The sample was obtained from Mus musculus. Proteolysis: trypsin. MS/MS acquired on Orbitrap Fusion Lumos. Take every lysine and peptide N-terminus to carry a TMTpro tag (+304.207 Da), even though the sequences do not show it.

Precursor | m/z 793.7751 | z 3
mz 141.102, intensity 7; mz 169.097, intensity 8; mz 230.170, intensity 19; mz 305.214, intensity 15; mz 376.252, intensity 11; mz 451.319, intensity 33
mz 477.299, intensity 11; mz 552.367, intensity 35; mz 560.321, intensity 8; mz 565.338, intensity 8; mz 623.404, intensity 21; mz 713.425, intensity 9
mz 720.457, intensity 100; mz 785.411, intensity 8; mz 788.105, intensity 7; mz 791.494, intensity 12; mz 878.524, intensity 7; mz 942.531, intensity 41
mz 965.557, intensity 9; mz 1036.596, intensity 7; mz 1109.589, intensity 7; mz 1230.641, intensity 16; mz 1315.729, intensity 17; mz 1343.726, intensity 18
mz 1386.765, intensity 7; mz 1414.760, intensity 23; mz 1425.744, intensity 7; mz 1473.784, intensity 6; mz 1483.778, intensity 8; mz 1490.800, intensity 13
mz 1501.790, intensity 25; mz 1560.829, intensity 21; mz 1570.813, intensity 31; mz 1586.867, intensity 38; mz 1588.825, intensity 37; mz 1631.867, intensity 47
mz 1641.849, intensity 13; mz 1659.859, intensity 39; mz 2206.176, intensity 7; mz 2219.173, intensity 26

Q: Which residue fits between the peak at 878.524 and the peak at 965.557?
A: The residue matching the gap of 87.033 is serine (S), residue mass 87.032.

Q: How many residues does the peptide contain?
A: Number of residues: 18.

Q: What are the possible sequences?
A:
1) ATPRPDSNSLASSAPATK (99%)

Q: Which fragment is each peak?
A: 141.102: int. AP-CO; 169.097: int. AP; 305.214: tag ion; 376.252: b1; 451.319: y1; 477.299: b2; 552.367: y2; 623.404: y3; 713.425: b4-NH3; 720.457: y4; 788.105: prec-NH3 3+; 791.494: y5; 878.524: y6; 942.531: b6; 965.557: y7; 1036.596: y8; 1230.641: b9; 1315.729: a10; 1343.726: b10; 1386.765: a11; 1414.760: b11; 1483.778: b12-H2O; 1501.790: b12; 1560.829: a13; 1570.813: b13-H2O; 1588.825: b13; 1631.867: y14-H2O; 1641.849: b14-H2O; 1659.859: b14